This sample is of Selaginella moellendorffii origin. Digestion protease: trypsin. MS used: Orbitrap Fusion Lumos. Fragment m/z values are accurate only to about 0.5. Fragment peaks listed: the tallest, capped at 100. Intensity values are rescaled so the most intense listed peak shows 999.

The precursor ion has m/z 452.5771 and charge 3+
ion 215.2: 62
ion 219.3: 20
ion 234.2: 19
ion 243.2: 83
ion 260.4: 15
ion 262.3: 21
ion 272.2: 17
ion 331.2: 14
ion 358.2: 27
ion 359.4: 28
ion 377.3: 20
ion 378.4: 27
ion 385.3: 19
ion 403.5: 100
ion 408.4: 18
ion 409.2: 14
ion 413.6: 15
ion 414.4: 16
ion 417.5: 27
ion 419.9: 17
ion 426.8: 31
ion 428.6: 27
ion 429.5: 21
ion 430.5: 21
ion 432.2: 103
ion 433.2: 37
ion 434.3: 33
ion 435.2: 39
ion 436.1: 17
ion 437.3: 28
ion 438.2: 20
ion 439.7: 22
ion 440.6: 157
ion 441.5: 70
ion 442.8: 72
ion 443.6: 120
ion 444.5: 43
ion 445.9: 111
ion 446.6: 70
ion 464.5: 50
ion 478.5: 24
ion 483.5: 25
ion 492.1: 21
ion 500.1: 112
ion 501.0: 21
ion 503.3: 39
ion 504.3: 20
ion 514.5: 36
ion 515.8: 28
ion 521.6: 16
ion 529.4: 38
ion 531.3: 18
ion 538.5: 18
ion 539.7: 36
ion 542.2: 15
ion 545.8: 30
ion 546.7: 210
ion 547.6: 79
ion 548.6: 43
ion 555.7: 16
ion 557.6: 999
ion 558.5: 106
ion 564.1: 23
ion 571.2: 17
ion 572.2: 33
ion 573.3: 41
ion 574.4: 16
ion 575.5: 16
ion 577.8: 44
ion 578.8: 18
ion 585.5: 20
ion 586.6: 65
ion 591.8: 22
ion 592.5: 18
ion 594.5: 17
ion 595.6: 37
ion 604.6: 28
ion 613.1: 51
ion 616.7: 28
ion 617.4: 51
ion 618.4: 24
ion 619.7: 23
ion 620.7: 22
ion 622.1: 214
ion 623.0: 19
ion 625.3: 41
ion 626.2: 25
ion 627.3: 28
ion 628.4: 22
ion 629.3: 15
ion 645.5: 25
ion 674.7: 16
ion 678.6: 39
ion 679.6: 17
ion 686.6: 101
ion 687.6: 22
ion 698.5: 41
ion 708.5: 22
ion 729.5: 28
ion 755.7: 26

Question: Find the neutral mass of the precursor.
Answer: Computed: 1354.709 Da. Method: (m/z − 1.00728) × 3.

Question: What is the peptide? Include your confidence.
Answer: LEDAGDKIELPR
ID confidence: near certain

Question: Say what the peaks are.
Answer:
557.6  y10(2+)
622.1  y11(2+)
500.1  y9(2+)
243.2  b2
358.2  b3